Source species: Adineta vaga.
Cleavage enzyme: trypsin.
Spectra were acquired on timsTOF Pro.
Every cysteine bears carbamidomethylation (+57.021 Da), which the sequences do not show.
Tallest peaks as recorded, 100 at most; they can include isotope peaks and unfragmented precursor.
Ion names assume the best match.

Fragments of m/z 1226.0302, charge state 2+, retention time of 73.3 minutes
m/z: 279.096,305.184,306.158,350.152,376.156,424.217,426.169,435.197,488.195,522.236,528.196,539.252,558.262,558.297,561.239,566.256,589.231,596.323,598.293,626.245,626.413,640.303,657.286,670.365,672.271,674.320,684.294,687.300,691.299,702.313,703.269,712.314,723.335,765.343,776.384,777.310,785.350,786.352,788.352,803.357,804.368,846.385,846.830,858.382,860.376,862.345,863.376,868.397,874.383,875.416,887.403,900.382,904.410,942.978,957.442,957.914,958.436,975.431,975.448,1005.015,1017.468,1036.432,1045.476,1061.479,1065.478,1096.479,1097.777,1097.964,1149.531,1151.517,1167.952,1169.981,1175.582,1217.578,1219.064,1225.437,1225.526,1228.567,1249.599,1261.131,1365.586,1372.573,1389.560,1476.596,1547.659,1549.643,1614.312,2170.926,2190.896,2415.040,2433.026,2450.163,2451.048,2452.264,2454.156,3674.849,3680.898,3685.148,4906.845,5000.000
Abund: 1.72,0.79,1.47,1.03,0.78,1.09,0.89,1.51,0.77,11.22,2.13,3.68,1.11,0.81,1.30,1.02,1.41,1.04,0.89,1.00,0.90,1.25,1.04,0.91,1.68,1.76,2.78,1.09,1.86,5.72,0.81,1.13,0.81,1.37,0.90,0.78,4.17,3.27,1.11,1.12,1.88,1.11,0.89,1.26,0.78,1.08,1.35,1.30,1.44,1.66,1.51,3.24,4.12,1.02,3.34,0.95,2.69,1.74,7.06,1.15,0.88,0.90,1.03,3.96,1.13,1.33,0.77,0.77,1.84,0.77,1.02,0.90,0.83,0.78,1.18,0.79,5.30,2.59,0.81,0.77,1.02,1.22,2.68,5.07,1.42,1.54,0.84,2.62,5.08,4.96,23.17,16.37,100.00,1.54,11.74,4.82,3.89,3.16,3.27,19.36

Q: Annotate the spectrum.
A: [(306.158, "y2"), (424.217, "b3"), (426.169, "internal-FYD"), (435.197, "y3"), (522.236, "y4"), (539.252, "b4"), (589.231, "internal-FYDY"), (674.320, "a5"), (684.294, "b5-H2O"), (702.313, "b5"), (785.350, "b6-H2O"), (786.352, "b6-H2O isotope"), (803.357, "b6"), (900.382, "y7"), (904.410, "b7"), (957.442, "b8-H2O"), (975.448, "b8"), (1149.531, "b10"), (1365.586, "b12"), (1372.573, "y11-NH3"), (1389.560, "y11"), (1476.596, "y12"), (1547.659, "y13"), (2190.896, "y18"), (2451.048, "parent")]

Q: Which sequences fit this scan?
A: IFYDYTTASSTDWNTYSEMR
Chance of being right: 0.99

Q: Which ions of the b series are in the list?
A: b3, b4, b5, b6, b7, b8, b10 and b12.

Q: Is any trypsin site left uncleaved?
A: Missed sites: 0.

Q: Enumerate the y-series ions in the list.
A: y2, y3, y4, y7, y11, y12, y13 and y18.

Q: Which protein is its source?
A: WASH complex subunit 7 (XAT740_LOCUS29918, A0A815F5W1, Adineta ricciae), residues 739 to 758 (other genes whose proteins hold it: 1).